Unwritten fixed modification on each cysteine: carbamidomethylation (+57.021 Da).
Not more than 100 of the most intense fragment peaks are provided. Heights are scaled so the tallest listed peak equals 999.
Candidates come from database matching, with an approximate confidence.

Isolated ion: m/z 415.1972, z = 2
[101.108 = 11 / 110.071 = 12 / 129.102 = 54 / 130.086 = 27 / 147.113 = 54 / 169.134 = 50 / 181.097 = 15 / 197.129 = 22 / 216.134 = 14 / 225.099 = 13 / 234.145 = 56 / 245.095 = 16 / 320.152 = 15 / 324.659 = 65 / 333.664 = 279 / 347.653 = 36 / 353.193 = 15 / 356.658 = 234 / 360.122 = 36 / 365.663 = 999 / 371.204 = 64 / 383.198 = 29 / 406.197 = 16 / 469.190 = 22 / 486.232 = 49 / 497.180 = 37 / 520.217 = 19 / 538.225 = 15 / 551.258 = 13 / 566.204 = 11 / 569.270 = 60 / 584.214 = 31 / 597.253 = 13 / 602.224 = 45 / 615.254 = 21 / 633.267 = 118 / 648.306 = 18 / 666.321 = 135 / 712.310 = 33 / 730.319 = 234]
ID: VPM(ox)DHSK
Confidence: 0.99
Other contenders: n/a
Modified residues: oxidation on M3
Molecular formula: C34H56N10O12S
Error: -0.2 ppm
Matched intensity: 90%
Bonds covered: 6 of 6
Protein: SAHS8 (RvY_02430-1, A0A1D1UJQ1)
Order taken from the database: none
Fragment ions:
immonium K: 101.108
immonium H: 110.071
y1-H2O: 129.102
y1-NH3: 130.086
y1: 147.113
a2: 169.134
b2: 197.129
y2-H2O: 216.134
HS internal: 225.099
y2: 234.145
PM(ox) internal: 245.095
y6-CH4SO 2+: 333.664
y3-H2O: 353.193
y6-H2O 2+: 356.658
PM(ox)D internal: 360.122
y6 2+: 365.663
y3: 371.204
precursor-CH4SO 2+: 383.198
precursor-H2O 2+: 406.197
y4: 486.232
PM(ox)DH internal: 497.180
y5-CH4SO: 569.270
PM(ox)DHS internal: 584.214
y5-H2O: 615.254
y5: 633.267
y6-CH4SO: 666.321
y6-H2O: 712.310
y6: 730.319

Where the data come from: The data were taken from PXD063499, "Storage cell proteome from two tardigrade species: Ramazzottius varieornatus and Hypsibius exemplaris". Species in the dataset: Ramazzottius varieornatus and Hypsibius exemplaris. Proteins were digested with trypsin. The instrument in this experiment was Orbitrap Exploris 480; ions were fragmented by HCD.